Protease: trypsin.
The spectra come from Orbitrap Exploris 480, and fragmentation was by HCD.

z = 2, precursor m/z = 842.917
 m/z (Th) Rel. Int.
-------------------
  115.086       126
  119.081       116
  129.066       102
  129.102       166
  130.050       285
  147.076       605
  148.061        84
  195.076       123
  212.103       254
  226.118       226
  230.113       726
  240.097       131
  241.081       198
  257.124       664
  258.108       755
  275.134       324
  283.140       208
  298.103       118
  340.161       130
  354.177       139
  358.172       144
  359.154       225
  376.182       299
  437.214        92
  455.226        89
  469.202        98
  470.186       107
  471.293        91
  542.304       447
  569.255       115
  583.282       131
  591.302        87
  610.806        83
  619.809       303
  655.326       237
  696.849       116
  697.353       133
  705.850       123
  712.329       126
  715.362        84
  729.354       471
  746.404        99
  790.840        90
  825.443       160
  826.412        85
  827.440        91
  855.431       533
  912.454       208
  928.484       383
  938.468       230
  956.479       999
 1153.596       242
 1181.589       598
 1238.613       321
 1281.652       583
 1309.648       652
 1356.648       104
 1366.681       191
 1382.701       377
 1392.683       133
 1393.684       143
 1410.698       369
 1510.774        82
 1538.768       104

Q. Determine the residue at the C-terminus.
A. Q = glutamine.

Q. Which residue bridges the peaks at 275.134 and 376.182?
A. Here the gap is 101.048, a match for threonine (T) with its residue mass of 101.048.

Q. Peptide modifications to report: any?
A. No modifications to list.

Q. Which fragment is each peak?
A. 129.066 [y(1)-H2O], 130.050 [y(1)-NH3], 147.076 [y(1)], 212.103 [int TQ-H2O], 226.118 [int PQ], 230.113 [int TQ], 257.124 [y(2)-H2O], 258.108 [y(2)-NH3], 275.134 [y(2)], 283.140 [int PQG], 354.177 [int PQGA], 358.172 [y(3)-H2O], 359.154 [y(3)-NH3], 376.182 [y(3)], 455.226 [int PQGAT], 542.304 [b(5)], 583.282 [int PQGATQ], 591.302 [b(11)++], 610.806 [b(12)-H2O++], 619.809 [b(12)++], 655.326 [b(13)++], 696.849 [b(14)-H2O++], 697.353 [b(14)-H2O++ M+1], 705.850 [b(14)++], 712.329 [y(7)-NH3], 729.354 [y(7)], 827.440 [a(8)], 855.431 [b(8)], 928.484 [a(9)], 938.468 [b(9)-H2O], 956.479 [b(9)], 1153.596 [a(11)], 1181.589 [b(11)], 1238.613 [b(12)], 1281.652 [a(13)], 1309.648 [b(13)], 1356.648 [y(13)], 1382.701 [a(14)], 1392.683 [b(14)-H2O], 1393.684 [b(14)-H2O M+1], 1410.698 [b(14)]

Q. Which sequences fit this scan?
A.
* LSQGRPSETPQGATQQ (confident, 99%)